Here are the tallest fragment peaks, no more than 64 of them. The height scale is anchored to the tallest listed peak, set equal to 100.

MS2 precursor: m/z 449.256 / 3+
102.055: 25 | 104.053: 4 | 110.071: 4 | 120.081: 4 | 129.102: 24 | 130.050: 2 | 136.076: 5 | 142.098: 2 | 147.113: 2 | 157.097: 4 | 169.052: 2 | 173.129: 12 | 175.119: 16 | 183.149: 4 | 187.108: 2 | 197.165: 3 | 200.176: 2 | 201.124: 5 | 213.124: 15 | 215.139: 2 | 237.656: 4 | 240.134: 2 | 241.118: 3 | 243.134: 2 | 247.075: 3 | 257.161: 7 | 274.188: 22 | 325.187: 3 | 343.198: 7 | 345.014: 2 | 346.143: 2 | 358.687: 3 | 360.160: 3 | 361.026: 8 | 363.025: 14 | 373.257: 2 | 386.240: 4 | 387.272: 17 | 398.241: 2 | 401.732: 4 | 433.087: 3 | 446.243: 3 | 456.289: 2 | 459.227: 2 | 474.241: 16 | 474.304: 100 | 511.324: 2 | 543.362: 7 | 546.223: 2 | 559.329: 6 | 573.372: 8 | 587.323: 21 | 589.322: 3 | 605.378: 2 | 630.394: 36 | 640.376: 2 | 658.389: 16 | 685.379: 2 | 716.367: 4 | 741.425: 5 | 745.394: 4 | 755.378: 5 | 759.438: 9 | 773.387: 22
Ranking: unidentified
Precursor neutral mass: 1344.746 Da

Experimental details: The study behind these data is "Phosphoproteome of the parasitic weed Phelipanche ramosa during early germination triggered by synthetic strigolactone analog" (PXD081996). Conditions of this sample: organism: Phelipanche ramosa; material: seeds. Proteolysis: trypsin. Tandem mass spectra were obtained on Orbitrap Exploris 240 by means of HCD fragmentation.